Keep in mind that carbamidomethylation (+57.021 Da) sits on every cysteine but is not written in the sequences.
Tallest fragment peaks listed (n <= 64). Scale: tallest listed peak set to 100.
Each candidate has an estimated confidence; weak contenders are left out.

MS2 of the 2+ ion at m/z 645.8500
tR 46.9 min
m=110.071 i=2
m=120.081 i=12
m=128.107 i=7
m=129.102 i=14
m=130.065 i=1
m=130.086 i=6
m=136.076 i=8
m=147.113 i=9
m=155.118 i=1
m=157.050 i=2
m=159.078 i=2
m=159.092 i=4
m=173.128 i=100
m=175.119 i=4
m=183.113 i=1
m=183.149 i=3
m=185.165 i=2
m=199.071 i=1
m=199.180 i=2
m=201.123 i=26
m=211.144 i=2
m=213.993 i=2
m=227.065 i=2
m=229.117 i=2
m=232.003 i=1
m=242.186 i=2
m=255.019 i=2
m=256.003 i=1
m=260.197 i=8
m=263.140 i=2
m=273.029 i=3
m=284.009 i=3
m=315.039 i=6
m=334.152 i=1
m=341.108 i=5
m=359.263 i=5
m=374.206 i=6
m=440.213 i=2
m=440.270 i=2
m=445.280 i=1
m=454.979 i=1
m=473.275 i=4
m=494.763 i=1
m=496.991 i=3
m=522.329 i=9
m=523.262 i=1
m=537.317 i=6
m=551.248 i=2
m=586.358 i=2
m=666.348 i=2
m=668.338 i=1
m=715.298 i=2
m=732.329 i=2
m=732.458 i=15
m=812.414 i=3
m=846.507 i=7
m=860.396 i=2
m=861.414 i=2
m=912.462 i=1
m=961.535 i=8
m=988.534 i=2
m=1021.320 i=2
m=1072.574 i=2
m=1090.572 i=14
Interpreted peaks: 129.10 (y1-H2O) | 130.09 (y1-NH3) | 136.08 (Imm-Y) | 147.11 (y1) | 173.13 (a2) | 183.11 (b2-H2O) | 183.15 (internal-PL-CO) | 201.12 (b2) | 211.14 (internal-PL) | 229.12 (internal-VE) | 242.19 (y2-H2O) | 260.20 (y2) | 263.14 (internal-YV) | 359.26 (y3) | 374.21 (internal-PLY) | 440.21 (internal-DNPL) | 473.28 (internal-PLYV) | 522.33 (y4) | 586.36 (internal-PLYVL) | 732.46 (y6) | 846.51 (y7) | 961.54 (y8) | 1072.57 (y9-H2O) | 1090.57 (y9)
Possible peptides: {"TVEDNPLYVLK": "high, 99%"}
Calculated monoisotopic mass: 1289.6867 Da; Mass error: -1.0 ppm; Cleavages seen: 8 of 10; Protein: Mast cell carboxypeptidase A (CPA3, P15088); Species: Homo sapiens; Precursor neutral mass: 1289.685 Da

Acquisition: The sample was taken from Homo sapiens. Fragmentation = HCD.